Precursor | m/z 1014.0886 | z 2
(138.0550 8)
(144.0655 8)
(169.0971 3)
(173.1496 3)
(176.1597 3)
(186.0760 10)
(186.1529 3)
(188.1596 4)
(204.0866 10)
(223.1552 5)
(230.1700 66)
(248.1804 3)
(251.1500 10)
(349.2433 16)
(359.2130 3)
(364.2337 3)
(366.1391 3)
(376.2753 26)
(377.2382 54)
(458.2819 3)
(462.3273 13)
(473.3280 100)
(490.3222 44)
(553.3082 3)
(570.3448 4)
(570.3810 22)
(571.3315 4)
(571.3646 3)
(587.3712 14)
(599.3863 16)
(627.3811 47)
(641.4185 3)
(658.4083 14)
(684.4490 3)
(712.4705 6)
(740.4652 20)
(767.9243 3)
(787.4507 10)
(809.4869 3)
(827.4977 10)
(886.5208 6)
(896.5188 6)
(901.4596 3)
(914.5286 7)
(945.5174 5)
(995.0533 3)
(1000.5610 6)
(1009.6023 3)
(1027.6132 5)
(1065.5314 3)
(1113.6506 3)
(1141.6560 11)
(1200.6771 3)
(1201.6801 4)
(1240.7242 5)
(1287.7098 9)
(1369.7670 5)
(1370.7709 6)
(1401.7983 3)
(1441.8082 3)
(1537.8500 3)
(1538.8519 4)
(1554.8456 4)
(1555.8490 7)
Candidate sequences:
  [TMT6plex]-FIHLSSLNVEANPK[TMT6plex] - very high
Modified residues: a TMT 6/10/11-plex tag on the N-terminus and a TMT 6/10/11-plex tag on K14
Chemical formula: C87[13C]8H153N21[15N]2O25
Error: +0.5 ppm
Cleavages seen: 13 of 13
Protein: NADH dehydrogenase [ubiquinone] 1 alpha subcomplex subunit 9, mitochondrial (CG6020-RA, A0A024E3A5)
Ion assignments:
223.1552 → int. IH-CO
230.1700 → whole tag
251.1500 → int. IH
349.2433 → a1
364.2337 → int. IHL
376.2753 → y1
377.2382 → b1
462.3273 → a2
473.3280 → y2
490.3222 → b2
570.3448 → y3-NH3
571.3315 → b8++
587.3712 → y3
599.3863 → a3
627.3811 → b3
658.4083 → y4
712.4705 → a4
740.4652 → b4
787.4507 → y5
809.4869 → b5-H2O
827.4977 → b5
886.5208 → y6
896.5188 → b6-H2O
914.5286 → b6
1000.5610 → y7
1009.6023 → b7-H2O
1027.6132 → b7
1113.6506 → y8
1141.6560 → b8
1200.6771 → y9
1201.6801 → y9 iso1
1240.7242 → b9
1287.7098 → y10
1369.7670 → b10
1370.7709 → b10 iso1
1537.8500 → y12
1538.8519 → y12 iso1
1554.8456 → b12
1555.8490 → b12 iso1

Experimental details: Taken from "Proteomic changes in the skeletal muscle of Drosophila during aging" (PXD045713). Biological source: Drosophila melanogaster. Digested with trypsin. Tandem mass spectra were obtained on Orbitrap Fusion by means of HCD fragmentation.